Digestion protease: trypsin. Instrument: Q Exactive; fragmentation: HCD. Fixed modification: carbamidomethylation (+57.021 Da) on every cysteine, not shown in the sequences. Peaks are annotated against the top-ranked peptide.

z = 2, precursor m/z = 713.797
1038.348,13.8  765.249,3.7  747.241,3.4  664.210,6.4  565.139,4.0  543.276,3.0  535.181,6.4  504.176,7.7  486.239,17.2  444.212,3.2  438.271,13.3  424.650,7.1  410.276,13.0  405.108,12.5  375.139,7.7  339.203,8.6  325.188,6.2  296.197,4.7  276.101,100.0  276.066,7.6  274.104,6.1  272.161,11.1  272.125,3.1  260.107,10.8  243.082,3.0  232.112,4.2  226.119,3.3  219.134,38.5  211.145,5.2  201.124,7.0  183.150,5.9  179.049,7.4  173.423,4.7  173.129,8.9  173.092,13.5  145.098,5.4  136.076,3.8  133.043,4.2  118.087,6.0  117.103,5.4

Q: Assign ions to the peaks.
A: 118.087 y1 +V; 219.134 y2 +T; 260.107 b2 +VC; 375.139 b3 +D; 504.176 b4 +E; 664.210 b5 +C; 765.249 b6 +T; 1038.348 b9 +TGD; 201.124 y2-H2O; 272.161 y3-H2O; 543.276 y6-H2O; 747.241 b6-H2O; 232.112 a2; 272.125 GDV internal; 274.104 TGD internal; 405.108 CDE internal; 565.139 CDEC internal; 133.043 imm. C(cam)

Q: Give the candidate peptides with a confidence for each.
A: {"VCDECTTGDVATV": "99%"}

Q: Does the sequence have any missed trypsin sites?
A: There are none.

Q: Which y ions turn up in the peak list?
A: y1 and y2.

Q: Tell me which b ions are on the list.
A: b2, b3, b4, b5, b6 and b9.

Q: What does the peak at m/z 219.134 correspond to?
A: Peak m/z 219.134 -> y2: the last 2 residues (TV), charge 1+.